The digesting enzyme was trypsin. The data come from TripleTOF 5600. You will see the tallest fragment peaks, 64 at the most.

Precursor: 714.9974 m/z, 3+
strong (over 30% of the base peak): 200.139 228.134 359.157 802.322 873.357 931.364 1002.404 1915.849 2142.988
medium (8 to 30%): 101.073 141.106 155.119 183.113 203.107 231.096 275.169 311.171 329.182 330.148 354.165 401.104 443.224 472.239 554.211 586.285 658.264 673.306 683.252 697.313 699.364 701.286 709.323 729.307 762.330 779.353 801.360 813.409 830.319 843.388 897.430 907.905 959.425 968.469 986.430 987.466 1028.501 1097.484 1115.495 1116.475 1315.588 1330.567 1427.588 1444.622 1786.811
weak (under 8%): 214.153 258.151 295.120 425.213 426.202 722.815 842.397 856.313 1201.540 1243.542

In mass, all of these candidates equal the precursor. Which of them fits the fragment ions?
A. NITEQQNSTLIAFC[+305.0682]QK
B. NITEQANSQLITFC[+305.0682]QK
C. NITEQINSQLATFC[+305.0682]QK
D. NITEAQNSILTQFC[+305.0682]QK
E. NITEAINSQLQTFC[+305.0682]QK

Best fit: C
Matched fragment ions of the b and y series: 11 for A, 11 for B, 20 for C, 8 for D and 9 for E.

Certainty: highly likely, 90%
Fragment matches:
ion	m/z
a2	200.139
b2	228.134
internal TE	231.096
y2	275.169
b3-H2O	311.171
b3	329.182
internal TEQ	359.157
internal QINS	443.224
internal ITEQ	472.239
b5	586.285
y3	683.252
b6	699.364
precursor-NH3+++	709.323
y10++	722.815
y11++	779.353
b7	813.409
y4	830.319
y12++	843.388
y13++	907.905
y5	931.364
y6	1002.404
b9	1028.501
y7-H2O	1097.484
y7	1115.495
y8	1243.542
y9	1330.567
y10-NH3	1427.588
y10	1444.622
y14	1915.849
precursor	2142.988